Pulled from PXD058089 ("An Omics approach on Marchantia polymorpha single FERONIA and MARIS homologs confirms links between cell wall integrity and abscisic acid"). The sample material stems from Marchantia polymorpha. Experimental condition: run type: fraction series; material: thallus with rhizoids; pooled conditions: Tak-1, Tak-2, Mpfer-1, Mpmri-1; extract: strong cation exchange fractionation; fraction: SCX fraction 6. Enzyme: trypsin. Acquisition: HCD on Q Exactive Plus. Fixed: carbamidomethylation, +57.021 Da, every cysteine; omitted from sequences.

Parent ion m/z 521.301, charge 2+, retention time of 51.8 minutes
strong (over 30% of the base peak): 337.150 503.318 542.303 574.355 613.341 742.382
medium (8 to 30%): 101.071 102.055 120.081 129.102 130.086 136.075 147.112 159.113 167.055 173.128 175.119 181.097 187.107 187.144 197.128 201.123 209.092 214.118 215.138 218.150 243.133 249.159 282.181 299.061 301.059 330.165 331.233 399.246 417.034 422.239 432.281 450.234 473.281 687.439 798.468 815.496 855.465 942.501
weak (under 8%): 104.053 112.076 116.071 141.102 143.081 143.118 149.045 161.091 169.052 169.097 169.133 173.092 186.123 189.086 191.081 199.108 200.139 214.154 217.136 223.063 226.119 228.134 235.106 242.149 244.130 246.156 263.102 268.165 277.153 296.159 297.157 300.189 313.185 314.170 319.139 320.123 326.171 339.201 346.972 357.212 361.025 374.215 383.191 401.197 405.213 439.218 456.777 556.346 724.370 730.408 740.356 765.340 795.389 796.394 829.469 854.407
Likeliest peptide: EPQLAATLAK
Chance of being right: 0.99
Monoisotopic mass: 1040.5866 Da; Backbone bonds with an ion: 9 of 9; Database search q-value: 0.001; Protein match: Uncharacterized protein (AXG93_2381s1380, A0A176VQ56); Residues: 235-244; Taxon: Marchantia polymorpha; Neutral mass: 1040.587 Da; Residues the ladder does not order: none
Fragment matches:
m/z 147.112: y1
m/z 218.150: y2
m/z 331.233: y3
m/z 432.281: y4
m/z 503.318: y5
m/z 574.355: y6
m/z 687.439: y7
m/z 815.496: y8
m/z 456.777: y9^2+
m/z 129.102: y1-18
m/z 130.086: y1-17
m/z 200.139: y2-18
m/z 201.123: y2-17
m/z 556.346: y6-18
m/z 798.468: y8-17
m/z 399.246: y8-18^2+
m/z 209.092: b2-18
m/z 337.150: b3-18
m/z 450.234: b4-18
m/z 102.055: a1
m/z 199.108: a2
m/z 226.119: internal AAT-18
m/z 244.130: internal AAT
m/z 313.185: internal QLA
m/z 339.201: internal PQL
m/z 357.212: internal LAAT
m/z 101.071: immonium Q